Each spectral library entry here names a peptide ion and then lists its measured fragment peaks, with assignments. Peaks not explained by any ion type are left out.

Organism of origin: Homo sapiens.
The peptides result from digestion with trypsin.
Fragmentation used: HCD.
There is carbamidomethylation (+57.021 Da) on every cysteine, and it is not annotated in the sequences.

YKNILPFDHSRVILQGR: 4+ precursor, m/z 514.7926
* 101.072 0.231 [imm. Q]
* 110.072 0.600 [imm. H]
* 120.081 0.923 [imm. F]
* 136.076 0.994 [imm. Y]
* 175.119 0.484 [y1]
* 199.180 0.362 [internal IL-CO]
* 200.139 0.586 [internal NI-CO]
* 227.176 0.140 [internal IL]
* 228.134 0.293 [internal NI]
* 232.140 0.154 [y2]
* 292.166 0.135 [b2]
* 475.598 0.156 [y12(3+)]
* 475.930 0.156 [y12(3+) isotope]
* 519.292 0.160 [b4]
* 533.317 0.810 [y9(2+)]
* 590.830 0.182 [y10(2+)]
* 664.360 0.300 [y11(2+)]
* 704.375 0.150 [y12-NH3(2+)]
* 712.891 1.000 [y12(2+)]
* 769.436 0.199 [y13(2+)]
Conf.: 99%

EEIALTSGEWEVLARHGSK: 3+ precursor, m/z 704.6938
* 102.054 0.073 [a1]
* 129.102 0.177 [y1-H2O]
* 147.112 0.161 [y1]
* 185.128 0.130 [internal IA]
* 215.138 0.074 [internal LT]
* 231.098 0.274 [a2]
* 241.082 0.102 [b2-H2O]
* 259.092 0.458 [b2]
* 354.168 0.164 [b3-H2O]
* 372.180 0.103 [b3]
* 425.206 0.103 [b4-H2O]
* 443.216 0.087 [b4]
* 655.371 0.073 [y6]
* 684.865 0.098 [y12(2+)]
* 728.371 0.352 [y13(2+)]
* 768.461 0.073 [y7]
* 769.903 0.081 [y14-H2O(2+)]
* 778.894 1.000 [y14(2+)]
* 835.436 0.629 [y15(2+)]
* 861.964 0.100 [y16-H2O(2+)]
* 870.953 0.796 [y16(2+)]
* 927.501 0.258 [y17(2+)]
Conf.: 99%

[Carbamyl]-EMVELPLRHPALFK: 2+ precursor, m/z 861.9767
* 102.056 0.230 [imm. E]
* 104.054 0.199 [imm. M]
* 110.072 0.347 [imm. H]
* 120.082 0.586 [imm. F]
* 129.103 0.615 [y1-H2O]
* 130.087 0.191 [y1-NH3]
* 147.114 0.497 [y1]
* 169.098 0.226 [internal PA]
* 173.057 0.795 [b1]
* 201.125 0.244 [internal VE-CO]
* 229.118 0.263 [internal VE]
* 282.183 0.181 [internal PAL]
* 294.182 0.445 [y2]
* 304.097 0.971 [b2]
* 360.159 0.267 [internal MVE]
* 375.171 0.156 [a3]
* 403.166 0.789 [b3]
* 407.267 0.270 [y3]
* 532.208 0.538 [b4]
* 539.830 0.179 [y9(2+)]
* 575.360 0.524 [y5]
* 596.374 0.197 [y10(2+)]
* 596.876 0.227 [y10(2+) isotope]
* 658.844 0.408 [b11(2+)]
* 715.382 0.294 [b12(2+)]
* 775.948 0.189 [y13(2+)]
* 788.916 0.247 [b13(2+)]
* 853.462 0.779 [precursor-NH3(2+)]
* 1011.537 0.233 [b8]
* 1078.661 1.000 [y9]
* 1148.593 0.406 [b9]
* 1191.743 0.201 [y10]
* 1320.775 0.264 [y11]
* 1429.773 0.176 [b12]
Conf.: 99%